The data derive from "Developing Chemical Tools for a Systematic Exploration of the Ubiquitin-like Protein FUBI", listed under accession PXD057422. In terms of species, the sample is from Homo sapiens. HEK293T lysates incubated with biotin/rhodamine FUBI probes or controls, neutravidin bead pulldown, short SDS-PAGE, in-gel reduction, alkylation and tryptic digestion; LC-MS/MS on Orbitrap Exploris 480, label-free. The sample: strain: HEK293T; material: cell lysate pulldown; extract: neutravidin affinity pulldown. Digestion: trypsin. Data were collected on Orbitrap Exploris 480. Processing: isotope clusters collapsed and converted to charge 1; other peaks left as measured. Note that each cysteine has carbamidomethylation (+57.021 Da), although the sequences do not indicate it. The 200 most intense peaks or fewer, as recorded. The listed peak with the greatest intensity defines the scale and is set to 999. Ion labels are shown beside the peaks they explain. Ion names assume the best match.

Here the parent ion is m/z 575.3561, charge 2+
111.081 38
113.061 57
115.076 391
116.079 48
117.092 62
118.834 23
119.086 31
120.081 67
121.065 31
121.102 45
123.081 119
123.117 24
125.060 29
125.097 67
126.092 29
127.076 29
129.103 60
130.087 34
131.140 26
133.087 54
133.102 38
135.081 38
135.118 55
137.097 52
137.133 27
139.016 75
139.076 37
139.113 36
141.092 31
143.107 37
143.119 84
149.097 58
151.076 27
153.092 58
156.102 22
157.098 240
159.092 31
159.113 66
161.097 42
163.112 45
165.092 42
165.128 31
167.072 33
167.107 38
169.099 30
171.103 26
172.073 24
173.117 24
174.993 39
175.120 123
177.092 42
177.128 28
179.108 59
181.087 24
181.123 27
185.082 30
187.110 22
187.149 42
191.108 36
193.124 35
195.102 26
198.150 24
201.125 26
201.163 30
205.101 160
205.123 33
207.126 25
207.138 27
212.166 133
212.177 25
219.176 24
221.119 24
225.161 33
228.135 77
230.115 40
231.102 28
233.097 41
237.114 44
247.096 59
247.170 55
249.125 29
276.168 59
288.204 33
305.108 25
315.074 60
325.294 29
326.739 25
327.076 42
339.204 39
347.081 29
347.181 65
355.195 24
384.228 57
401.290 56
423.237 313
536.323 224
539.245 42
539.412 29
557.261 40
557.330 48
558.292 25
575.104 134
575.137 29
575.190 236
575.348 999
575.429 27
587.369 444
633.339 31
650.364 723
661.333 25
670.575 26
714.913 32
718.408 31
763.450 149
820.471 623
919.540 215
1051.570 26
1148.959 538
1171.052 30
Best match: unknown
Neutral mass: 1148.698 Da